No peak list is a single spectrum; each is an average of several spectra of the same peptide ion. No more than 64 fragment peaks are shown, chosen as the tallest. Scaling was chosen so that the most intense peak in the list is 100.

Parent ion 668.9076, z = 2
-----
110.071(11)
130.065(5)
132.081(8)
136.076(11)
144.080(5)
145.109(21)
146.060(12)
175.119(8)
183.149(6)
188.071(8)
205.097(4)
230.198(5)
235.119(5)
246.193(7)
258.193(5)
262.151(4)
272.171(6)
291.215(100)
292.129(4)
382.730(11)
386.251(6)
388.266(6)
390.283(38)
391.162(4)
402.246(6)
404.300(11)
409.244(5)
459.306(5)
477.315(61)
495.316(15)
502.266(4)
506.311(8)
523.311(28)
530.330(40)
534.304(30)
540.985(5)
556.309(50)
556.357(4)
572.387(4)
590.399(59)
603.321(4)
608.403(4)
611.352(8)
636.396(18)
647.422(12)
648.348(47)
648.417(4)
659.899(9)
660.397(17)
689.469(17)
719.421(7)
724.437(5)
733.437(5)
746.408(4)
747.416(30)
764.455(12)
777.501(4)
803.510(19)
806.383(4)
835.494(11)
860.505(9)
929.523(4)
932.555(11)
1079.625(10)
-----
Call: [iTRAQ4plex]-LFENVLSVK[iTRAQ4plex] - 0.99
Modifications: an iTRAQ 4-plex tag on the N-terminus and an iTRAQ 4-plex tag on K9; Molecular formula: C57[13C]6H105N13[15N]2O16; Calculated monoisotopic mass: 1335.8006 Da; Explained intensity: 57%; Order not shown by the fragments: none
Annotation:
-----
110.071(11) ?
130.065(5) ?
132.081(8) ?
136.076(11) ?
144.080(5) ?
145.109(21) whole tag
146.060(12) ?
175.119(8) ?
183.149(6) ?
188.071(8) ?
205.097(4) ?
230.198(5) a1+
235.119(5) ?
246.193(7) ?
258.193(5) b1+
262.151(4) ?
272.171(6) ?
291.215(100) y1+
292.129(4) ?
382.730(11) ?
386.251(6) ?
388.266(6) ?
390.283(38) y2+
391.162(4) internal-FEN
402.246(6) ?
404.300(11) ?
409.244(5) ?
459.306(5) y3-H2O+
477.315(61) y3+
495.316(15) ?
502.266(4) ?
506.311(8) a3+
523.311(28) ?
530.330(40) ?
534.304(30) b3+
540.985(5) ?
556.309(50) ?
556.357(4) ?
572.387(4) y4-H2O+
590.399(59) y4+
603.321(4) ?
608.403(4) ?
611.352(8) ?
636.396(18) ?
647.422(12) ?
648.348(47) b4+
648.417(4) ?
659.899(9) precursor-H2O++
660.397(17) precursor-NH3++
689.469(17) y5+
719.421(7) a5+
724.437(5) ?
733.437(5) ?
746.408(4) ?
747.416(30) b5+
764.455(12) ?
777.501(4) ?
803.510(19) y6+
806.383(4) ?
835.494(11) ?
860.505(9) b6+
929.523(4) b7-H2O+
932.555(11) y7+
1079.625(10) y8+
-----

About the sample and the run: Organism(s): Plasmodium falciparum. Fragmented by HCD.